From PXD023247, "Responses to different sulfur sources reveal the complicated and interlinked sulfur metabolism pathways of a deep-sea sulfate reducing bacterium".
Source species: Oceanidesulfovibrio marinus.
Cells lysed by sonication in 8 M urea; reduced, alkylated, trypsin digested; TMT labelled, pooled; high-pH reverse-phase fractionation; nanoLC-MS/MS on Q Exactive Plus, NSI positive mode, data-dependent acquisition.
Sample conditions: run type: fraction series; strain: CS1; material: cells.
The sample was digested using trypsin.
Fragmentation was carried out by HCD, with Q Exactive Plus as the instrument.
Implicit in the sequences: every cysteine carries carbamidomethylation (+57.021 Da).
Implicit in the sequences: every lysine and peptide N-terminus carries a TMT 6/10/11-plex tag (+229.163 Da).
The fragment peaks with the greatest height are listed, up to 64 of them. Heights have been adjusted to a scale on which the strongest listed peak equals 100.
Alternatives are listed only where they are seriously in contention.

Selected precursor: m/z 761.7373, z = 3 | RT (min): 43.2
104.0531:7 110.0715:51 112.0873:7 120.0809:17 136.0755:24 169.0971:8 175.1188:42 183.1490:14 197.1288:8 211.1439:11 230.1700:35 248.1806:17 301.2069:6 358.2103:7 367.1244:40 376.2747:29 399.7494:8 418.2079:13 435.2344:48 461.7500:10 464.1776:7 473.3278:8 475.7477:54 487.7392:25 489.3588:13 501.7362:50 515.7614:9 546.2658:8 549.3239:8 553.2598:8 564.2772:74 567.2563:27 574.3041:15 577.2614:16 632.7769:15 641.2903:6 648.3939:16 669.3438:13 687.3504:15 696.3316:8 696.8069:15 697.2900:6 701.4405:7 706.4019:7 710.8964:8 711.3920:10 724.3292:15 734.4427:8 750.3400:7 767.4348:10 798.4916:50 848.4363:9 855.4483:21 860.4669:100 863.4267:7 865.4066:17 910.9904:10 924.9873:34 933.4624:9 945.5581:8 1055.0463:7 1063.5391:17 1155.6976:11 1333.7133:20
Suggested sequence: SQEYGRPIFLLADEPYR, 0.90
Modified residues: only the fixed ones
Formula: C102[13C]4H160N25[15N]O30
Calculated monoisotopic mass: 2282.1898 Da
Error: +0.1 ppm
Intensity explained: 51%
Cleavages seen: 7 of 16
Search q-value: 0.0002
Neutral mass: 2282.190 Da
Order not fixed by the main ion series: S1-E3, Y4-R6, P7-L10, A12-D13, P15-Y16
What each peak is:
b13^2 860.4669
y4 564.2772
b6^2 475.7477
y3 435.2344
y1 175.1188
cleaved tag 230.1700
b14^2 924.9873
immonium Y 136.0755
y14^2 855.4483
y11 1333.7133
immonium F 120.0809
b3 574.3041
PI-28 internal 183.1490
y3-17 418.2079
PI internal 211.1439
b11^2 767.4348
b10^2 13C 711.3920
b6-17 933.4624
b7-17^2 515.7614
b10^2 710.8964
y4-18 546.2658
y7 863.4267
immonium R-17 112.0873
b16^2 1055.0463
y6 750.3400
PIF internal 358.2103